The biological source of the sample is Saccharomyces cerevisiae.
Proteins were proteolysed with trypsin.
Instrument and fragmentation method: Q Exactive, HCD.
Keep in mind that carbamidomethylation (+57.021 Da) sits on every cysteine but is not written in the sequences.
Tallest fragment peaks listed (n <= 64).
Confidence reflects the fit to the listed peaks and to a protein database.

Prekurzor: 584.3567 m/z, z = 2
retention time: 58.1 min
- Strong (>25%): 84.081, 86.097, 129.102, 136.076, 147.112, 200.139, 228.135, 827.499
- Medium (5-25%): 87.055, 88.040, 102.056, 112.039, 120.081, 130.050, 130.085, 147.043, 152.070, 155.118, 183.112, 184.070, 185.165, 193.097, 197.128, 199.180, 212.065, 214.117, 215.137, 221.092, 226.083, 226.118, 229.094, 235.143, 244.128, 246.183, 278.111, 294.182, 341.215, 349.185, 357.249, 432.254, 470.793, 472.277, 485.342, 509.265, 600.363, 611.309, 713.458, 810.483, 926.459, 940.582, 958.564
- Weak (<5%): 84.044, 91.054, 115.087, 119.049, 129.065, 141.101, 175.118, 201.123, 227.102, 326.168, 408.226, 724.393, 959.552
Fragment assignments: 84.08 = immonium K-17 | 86.10 = immonium L/I | 87.06 = a1 | 88.04 = immonium D | 129.10 = y1-18 | 130.09 = y1-17 | 147.11 = y1 | 200.14 = a2 | 228.14 = b2 | 244.13 = DK internal | 341.22 = b3 | 357.25 = y3 | 470.79 = y8^2 | 485.34 = y4 | 600.36 = y5 | 713.46 = y6 | 810.48 = y7-17 | 827.50 = y7 | 940.58 = y8
Assignment: NLINIDKPIK
Probability: 0.99
Alternative assignments: -
Modified residues: none | Formula: C53H94N14O15 | Monoisotopic mass: 1166.7023 Da | Explained intensity: 56% | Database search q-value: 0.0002 | Residues the ladder does not order: N1-L2, P8-I9